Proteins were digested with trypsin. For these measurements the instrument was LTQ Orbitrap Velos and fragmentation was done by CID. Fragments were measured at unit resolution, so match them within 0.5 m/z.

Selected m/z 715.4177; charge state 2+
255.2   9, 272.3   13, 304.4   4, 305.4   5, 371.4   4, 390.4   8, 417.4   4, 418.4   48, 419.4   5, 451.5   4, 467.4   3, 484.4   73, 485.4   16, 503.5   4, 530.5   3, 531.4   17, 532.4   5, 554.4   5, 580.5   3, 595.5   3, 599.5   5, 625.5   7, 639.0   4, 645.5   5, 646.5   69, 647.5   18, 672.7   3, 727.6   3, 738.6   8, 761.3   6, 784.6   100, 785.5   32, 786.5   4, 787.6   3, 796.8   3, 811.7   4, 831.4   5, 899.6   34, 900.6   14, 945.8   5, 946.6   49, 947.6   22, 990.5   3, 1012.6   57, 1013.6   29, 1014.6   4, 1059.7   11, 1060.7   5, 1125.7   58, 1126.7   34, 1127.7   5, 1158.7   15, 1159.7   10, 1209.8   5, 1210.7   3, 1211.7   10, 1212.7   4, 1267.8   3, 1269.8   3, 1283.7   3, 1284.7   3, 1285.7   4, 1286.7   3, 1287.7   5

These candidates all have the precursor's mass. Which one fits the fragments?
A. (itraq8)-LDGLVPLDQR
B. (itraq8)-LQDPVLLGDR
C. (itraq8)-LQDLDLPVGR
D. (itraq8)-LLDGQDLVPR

Candidate D. Matches among the b and y ions: 6 for A, 3 for B, 2 for C and 15 for D.

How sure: 0.99
Fragment annotation: y2-NH3 = 255.2, y2 = 272.3, y3 = 371.4, a1 = 390.4, b1 = 418.4, b1 13C = 419.4, y4-NH3 = 467.4, y4 = 484.4, y4 13C = 485.4, a2 = 503.5, b2 = 531.4, b2 13C = 532.4, y5 = 599.5, b3 = 646.5, b3 13C = 647.5, y6 = 727.6, y7 = 784.6, y7 13C = 785.5, b5 = 831.4, y8 = 899.6, y8 13C = 900.6, b6 = 946.6, b6 13C = 947.6, y9 = 1012.6, y9 13C = 1013.6, b7 = 1059.7, b7 13C = 1060.7, b8 = 1158.7, b8 13C = 1159.7